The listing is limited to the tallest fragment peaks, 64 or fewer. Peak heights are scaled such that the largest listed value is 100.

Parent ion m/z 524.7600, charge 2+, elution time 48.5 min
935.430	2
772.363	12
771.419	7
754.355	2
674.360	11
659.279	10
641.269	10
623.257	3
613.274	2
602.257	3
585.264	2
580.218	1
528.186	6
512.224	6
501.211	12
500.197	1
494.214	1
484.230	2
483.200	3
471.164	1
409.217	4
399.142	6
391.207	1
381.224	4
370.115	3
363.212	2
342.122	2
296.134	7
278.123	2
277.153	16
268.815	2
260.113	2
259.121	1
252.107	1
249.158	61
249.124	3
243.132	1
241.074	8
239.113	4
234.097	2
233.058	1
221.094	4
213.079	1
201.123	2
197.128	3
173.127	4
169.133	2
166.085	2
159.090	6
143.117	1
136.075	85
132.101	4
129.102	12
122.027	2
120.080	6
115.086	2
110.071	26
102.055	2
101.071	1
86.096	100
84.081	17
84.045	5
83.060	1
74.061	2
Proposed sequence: LYIGTHCEI (99%)
Chemical formula: C47H73N11O14S | Monoisotopic mass: 1047.5059 Da | Explained intensity: 76% | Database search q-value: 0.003 | Protein: Protocadherin Fat 1 (FAT1, Q14517) | Protein positions: 4043-4051 | Taxon: Homo sapiens | Precursor neutral mass: 1047.505 Da | Residues the ladder does not order: H6-E8
Marked peaks:
935.430	2 [y8+]
772.363	12 [y7+]
771.419	7 [?]
754.355	2 [y7-H2O+]
674.360	11 [?]
659.279	10 [y6+]
641.269	10 [y6-H2O+]
623.257	3 [?]
613.274	2 [?]
602.257	3 [y5+]
585.264	2 [?]
580.218	1 [?]
528.186	6 [?]
512.224	6 [?]
501.211	12 [y4+]
500.197	1 [?]
494.214	1 [?]
484.230	2 [?]
483.200	3 [y4-H2O+]
471.164	1 [THCE internal]
409.217	4 [IGTH internal]
399.142	6 [GTHC internal]
391.207	1 [?]
381.224	4 [?]
370.115	3 [HCE internal]
363.212	2 [?]
342.122	2 [THC internal]
296.134	7 [GTH internal]
278.123	2 [GTH-H2O internal]
277.153	16 [b2+]
268.815	2 [?]
260.113	2 [?]
259.121	1 [?]
252.107	1 [?]
249.158	61 [a2+]
249.124	3 [?]
243.132	1 [y2-H2O+]
241.074	8 [HC internal]
239.113	4 [TH internal]
234.097	2 [?]
233.058	1 [CE internal]
221.094	4 [?]
213.079	1 [HC-CO internal]
201.123	2 [?]
197.128	3 [?]
173.127	4 [?]
169.133	2 [?]
166.085	2 [?]
159.090	6 [?]
143.117	1 [?]
136.075	85 [immonium Y]
132.101	4 [y1+]
129.102	12 [?]
122.027	2 [?]
120.080	6 [?]
115.086	2 [?]
110.071	26 [immonium H]
102.055	2 [immonium E]
101.071	1 [?]
86.096	100 [immonium L/I]
84.081	17 [?]
84.045	5 [immonium E-H2O]
83.060	1 [?]
74.061	2 [immonium T]

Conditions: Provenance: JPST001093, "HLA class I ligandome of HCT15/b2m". Sample species: Homo sapiens. The samples were not digested with a protease. The instrument used was Q Exactive.